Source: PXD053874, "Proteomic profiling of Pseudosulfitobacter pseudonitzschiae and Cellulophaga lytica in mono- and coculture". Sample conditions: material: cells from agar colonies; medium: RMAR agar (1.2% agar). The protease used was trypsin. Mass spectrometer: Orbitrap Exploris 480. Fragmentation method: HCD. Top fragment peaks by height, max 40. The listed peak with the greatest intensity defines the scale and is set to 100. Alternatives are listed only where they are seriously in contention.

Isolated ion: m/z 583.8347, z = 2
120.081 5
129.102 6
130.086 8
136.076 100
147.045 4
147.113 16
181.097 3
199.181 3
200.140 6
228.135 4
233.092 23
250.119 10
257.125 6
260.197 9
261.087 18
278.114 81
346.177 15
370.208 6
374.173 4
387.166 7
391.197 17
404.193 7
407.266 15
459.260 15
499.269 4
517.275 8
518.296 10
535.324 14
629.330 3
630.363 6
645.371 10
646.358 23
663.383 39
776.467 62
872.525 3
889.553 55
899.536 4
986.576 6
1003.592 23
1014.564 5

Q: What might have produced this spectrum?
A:
1. YNLLQQFLK | very high

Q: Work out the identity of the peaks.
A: 147.11 is y1, 260.20 is y2, 407.27 is y3, 535.32 is y4, 663.38 is y5, 776.47 is y6, 889.55 is y7, 1003.59 is y8, 278.11 is b2, 391.20 is b3, 129.10 is y1-H2O, 130.09 is y1-NH3, 518.30 is y4-NH3, 646.36 is y5-NH3, 872.53 is y7-NH3, 986.58 is y8-NH3, 261.09 is b2-NH3, 374.17 is b3-NH3, 250.12 is a2, 200.14 is internal NL-CO, 228.14 is internal NL, 257.13 is internal QQ, 370.21 is internal LQQ, 404.19 is internal QQF, 517.28 is internal LQQF, 120.08 is imm(F), 136.08 is imm(Y)

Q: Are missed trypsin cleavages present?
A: None.

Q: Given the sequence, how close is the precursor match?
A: Error in ppm: +4.5 (calculated m/z 583.8320).

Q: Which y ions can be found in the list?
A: y1, y2, y3, y4, y5, y6, y7 and y8.

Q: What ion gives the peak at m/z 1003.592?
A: m/z 1003.592 is assigned as y8, that is, the last 8 residues (NLLQQFLK), charge 1+.